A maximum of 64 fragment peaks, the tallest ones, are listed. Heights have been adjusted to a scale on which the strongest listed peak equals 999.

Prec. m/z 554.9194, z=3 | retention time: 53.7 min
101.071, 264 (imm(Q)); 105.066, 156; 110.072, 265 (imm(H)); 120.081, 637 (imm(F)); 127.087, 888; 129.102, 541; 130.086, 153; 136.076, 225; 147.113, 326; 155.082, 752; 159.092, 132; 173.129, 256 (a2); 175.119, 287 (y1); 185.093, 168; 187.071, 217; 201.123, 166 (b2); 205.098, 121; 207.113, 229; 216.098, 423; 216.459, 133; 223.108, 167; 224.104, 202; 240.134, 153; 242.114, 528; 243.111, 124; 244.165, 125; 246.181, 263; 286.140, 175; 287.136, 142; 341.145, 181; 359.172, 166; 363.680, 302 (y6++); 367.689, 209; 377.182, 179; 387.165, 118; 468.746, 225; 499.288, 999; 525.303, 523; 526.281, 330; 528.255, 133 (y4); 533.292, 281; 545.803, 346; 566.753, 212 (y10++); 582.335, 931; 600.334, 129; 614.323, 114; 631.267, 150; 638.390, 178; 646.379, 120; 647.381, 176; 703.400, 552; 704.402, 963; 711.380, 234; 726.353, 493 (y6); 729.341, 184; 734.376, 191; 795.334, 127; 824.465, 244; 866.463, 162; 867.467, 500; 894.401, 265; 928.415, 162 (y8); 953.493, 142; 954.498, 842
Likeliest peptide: LSQAMGFSDPTTHDR (90%)
PTMs: none
Elemental formula: C69H107N21O25S
Error: -6.2 ppm
Matched intensity: 16%
Bonds covered: 6 of 14
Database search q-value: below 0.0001
Protein: Epiplakin (Eppk1, Q8R0W0)
Position in protein: 439-453
Protein's organism: Mus musculus
Observed mass: 1661.736 Da
Probable co-eluting peptide: GPSYGLSAEVK (2+, m/z 554.29): y1 147.113, b2 155.082, b3 242.114, y2 246.181, y5 533.292, y6 646.379, y7 703.400, y8 866.463, y9 953.493

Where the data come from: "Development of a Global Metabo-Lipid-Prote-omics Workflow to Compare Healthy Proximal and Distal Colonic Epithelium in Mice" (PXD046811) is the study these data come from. The biological material was derived from Mus musculus. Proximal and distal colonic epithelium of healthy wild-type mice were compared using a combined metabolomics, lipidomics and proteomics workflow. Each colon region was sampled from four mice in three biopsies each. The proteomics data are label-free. Conditions of this sample: genotype: wild type; health: healthy. Proteolysis: trypsin. The measurements used Q Exactive HF-X as the mass spectrometer and HCD for fragmentation.